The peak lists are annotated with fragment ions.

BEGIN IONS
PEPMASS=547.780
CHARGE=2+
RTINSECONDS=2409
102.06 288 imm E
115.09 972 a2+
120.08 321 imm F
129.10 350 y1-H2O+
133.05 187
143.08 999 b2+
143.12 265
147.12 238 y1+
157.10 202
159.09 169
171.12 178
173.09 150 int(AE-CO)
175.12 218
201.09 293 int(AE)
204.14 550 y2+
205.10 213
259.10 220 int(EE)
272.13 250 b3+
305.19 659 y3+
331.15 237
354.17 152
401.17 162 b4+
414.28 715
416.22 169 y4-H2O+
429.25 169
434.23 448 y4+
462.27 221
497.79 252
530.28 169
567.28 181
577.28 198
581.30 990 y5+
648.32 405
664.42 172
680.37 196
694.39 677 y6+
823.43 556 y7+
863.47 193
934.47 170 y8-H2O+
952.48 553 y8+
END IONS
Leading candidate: AAEELFETGK (0.99)
Formula: C48H75N11O18
Bonds covered: 8 of 9
Taxon: Brochothrix thermosphacta
Measured neutral mass: 1093.545 Da
Residues whose order the peaks leave open: none
Likely also present: VAC[+57.0215]VHIPLGK (2+), giving 171.12 [b2+], 331.15 [b3+], 414.28 [y4+], 567.28 [b5+], 664.42 [y6+], 680.37 [b6+]

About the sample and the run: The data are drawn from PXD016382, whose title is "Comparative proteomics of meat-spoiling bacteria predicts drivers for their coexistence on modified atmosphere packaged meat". Digestion was done with trypsin. The instrument was Q Exactive HF-X, and the fragmentation method was HCD.